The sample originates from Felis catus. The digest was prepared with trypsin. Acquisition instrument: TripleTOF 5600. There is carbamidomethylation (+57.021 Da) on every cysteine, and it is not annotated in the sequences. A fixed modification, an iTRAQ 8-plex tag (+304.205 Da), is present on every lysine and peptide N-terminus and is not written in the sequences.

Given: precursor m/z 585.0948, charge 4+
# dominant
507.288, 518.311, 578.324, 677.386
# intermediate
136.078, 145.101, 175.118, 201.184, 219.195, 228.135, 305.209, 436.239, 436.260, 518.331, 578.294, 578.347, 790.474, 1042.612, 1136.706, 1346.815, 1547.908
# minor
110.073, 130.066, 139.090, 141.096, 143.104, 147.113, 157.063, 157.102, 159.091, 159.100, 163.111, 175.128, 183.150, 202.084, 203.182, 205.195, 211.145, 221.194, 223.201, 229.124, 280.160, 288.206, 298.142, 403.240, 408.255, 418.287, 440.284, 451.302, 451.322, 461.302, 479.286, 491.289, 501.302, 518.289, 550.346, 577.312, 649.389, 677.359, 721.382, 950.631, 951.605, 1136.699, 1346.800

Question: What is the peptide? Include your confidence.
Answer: MAAVLNSPLWKPVFR [99%]

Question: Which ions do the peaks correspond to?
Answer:
159.091 immonium W
175.118 y1+
228.135 int. LN
305.209 cleaved tag
403.240 y3-H2O+
408.255 a1+
436.260 b1+
479.286 a2+
507.288 b2+
518.311 y4+
578.324 b3+
677.386 b4+
790.474 b5+
1136.699 y6+
1346.815 y8+
1547.908 y10+

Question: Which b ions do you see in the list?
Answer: b1, b2, b3, b4 and b5.